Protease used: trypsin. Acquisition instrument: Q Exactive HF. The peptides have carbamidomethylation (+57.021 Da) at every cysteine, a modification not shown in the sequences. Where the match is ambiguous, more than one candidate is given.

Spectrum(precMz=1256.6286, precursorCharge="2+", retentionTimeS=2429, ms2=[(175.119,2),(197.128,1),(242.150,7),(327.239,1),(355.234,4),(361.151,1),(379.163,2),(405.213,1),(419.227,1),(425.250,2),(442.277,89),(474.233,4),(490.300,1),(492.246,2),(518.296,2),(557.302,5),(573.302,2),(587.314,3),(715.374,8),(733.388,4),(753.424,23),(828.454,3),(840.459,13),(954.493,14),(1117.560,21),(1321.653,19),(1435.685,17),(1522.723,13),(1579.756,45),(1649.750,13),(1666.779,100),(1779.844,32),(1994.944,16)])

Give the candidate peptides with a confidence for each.
AAVLYNTISGSNGFYNSPVDPAVR
Confidence: 99%

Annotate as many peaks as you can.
{"175.119": "y1", "197.128": "internal-PV", "242.150": "b3", "327.239": "a4", "355.234": "b4", "361.151": "internal-YNT-H2O", "379.163": "internal-YNT", "425.250": "y4-NH3", "442.277": "y4", "490.300": "a5", "492.246": "internal-LYNT", "518.296": "b5", "557.302": "y5", "715.374": "b7-H2O", "733.388": "b7", "753.424": "y7", "828.454": "b8-H2O", "840.459": "y8", "954.493": "y9", "1117.560": "y10", "1321.653": "y12", "1435.685": "y13", "1522.723": "y14", "1579.756": "y15", "1649.750": "y16-NH3", "1666.779": "y16", "1994.944": "y19"}

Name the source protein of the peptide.
Phosphoserine aminotransferase (PPAR00522_LOCUS22059, A0A7S0VRF6, Polytomella parva), residues 301 to 324.

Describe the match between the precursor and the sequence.
The m/z calculates to 1256.6270, so the error is +1.3 ppm.